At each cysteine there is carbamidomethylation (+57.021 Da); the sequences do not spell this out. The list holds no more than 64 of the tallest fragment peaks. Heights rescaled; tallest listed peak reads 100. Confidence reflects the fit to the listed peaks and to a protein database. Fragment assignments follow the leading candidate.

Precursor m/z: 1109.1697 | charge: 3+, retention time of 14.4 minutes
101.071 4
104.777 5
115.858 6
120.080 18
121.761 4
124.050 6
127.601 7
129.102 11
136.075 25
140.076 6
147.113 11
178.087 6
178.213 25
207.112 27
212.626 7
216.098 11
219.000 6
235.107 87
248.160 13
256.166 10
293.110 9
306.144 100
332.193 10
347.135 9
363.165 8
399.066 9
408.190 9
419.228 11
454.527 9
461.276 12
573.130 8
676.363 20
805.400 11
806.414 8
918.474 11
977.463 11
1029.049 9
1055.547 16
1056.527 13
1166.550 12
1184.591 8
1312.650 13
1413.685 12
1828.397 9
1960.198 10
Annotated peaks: 147.113 (y_1 +K), 248.160 (y_2 +T), 461.276 (y_4 +NV), 676.363 (y_6 +SQ), 805.400 (y_7 +E), 918.474 (y_8 +L), 1055.547 (y_9 +H), 1312.650 (y_11 +EQ), 1413.685 (y_12 +T), 235.107 (b_2 +YA), 306.144 (b_3 +A), 419.228 (b_4 +L), 129.102 (y_1-H2O), 207.112 (a_2), 216.098 (int(SQ)), 256.166 (int(AAL)), 293.110 (int(YE)), 347.135 (int(SQM)), 363.165 (int(FSQ)), 101.071 (immonium Q), 120.080 (immonium F), 136.075 (immonium Y)
Potential peptides:
1. YAALFSQMSYEEMM(+15.99)TLTEQHLESQNVTK, speculative, 30%
2. YAALFSQM(+15.99)SYEEMMTLTEQHLESQNVTK, speculative, 30%
3. YAALFSQMSYEEM(+15.99)MTLTEQHLESQNVTK, speculative, 30%
Observed mass: 3324.487 Da

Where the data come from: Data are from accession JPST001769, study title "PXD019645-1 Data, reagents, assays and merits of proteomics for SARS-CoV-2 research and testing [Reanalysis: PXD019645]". The protease here was trypsin. Spectra from Orbitrap Fusion Lumos.